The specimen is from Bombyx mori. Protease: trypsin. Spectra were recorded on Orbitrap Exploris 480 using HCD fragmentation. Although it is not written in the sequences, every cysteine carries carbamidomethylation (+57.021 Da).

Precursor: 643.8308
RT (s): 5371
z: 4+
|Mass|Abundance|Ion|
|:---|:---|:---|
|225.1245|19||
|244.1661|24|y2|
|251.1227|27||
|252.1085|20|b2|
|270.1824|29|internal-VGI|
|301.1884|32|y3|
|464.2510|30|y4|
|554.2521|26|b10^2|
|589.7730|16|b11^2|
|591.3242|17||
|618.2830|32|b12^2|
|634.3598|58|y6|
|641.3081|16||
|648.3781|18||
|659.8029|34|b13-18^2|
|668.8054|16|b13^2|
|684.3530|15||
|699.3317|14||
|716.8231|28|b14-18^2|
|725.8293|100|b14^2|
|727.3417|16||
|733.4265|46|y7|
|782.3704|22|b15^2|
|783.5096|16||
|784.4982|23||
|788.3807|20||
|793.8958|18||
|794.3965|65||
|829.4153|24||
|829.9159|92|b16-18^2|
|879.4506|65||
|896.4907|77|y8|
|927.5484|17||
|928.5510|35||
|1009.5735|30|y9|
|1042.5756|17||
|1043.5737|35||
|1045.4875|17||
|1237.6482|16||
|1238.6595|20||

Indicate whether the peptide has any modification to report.
No, there is none to report.

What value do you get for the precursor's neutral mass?
By the relation M = (m/z − 1.00728) × 4, M is 2571.294 Da.

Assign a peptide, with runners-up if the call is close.
HNQFTVHAGDAGTNILYVGIYGPK, 0.99

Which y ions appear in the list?
y2, y3, y4, y6, y7, y8 and y9.

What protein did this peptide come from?
Filamin-A (A0A8R2R4G3), residues 852 to 875; the same sequence is also encoded elsewhere (other genes: 4).